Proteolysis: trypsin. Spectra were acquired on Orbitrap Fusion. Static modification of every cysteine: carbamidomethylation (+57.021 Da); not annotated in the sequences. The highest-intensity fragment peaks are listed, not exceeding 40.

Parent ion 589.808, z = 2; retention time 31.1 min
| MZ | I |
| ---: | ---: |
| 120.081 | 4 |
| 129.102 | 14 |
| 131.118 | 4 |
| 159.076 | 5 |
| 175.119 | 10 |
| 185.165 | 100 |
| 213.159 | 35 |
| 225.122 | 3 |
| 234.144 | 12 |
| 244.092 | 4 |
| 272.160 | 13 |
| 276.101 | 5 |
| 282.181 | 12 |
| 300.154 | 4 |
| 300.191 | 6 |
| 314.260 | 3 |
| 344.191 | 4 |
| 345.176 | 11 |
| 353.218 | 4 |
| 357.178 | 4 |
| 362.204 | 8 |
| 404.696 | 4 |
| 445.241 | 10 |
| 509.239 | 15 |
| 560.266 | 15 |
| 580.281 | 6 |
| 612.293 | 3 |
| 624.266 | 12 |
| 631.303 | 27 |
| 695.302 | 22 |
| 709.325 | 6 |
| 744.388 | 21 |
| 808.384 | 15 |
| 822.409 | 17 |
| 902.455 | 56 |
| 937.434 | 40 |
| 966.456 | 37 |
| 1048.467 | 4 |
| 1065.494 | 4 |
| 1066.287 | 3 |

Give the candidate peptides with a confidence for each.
{"VISALADM[+15.9949]QSK": "99%"}

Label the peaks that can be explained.
185.165 -> a2 | 902.455 -> y9-CH4SO | 966.456 -> y9 | 213.159 -> b2 | 631.303 -> y6-CH4SO | 695.302 -> y6 | 744.388 -> y7-CH4SO | 509.239 -> y4 | 808.384 -> y7 | 560.266 -> y5-CH4SO | 129.102 -> y1-H2O | 272.160 -> internal-ISA | 234.144 -> y2 | 282.181 -> b3-H2O | 624.266 -> y5 | 345.176 -> y3-NH3 | 445.241 -> y4-CH4SO | 362.204 -> y3 | 300.191 -> b3 | 276.101 -> internal-M[+15.9949]Q | 159.076 -> internal-SA | 344.191 -> y3-H2O | 353.218 -> b4-H2O | 404.696 -> y7++ | 300.154 -> internal-LAD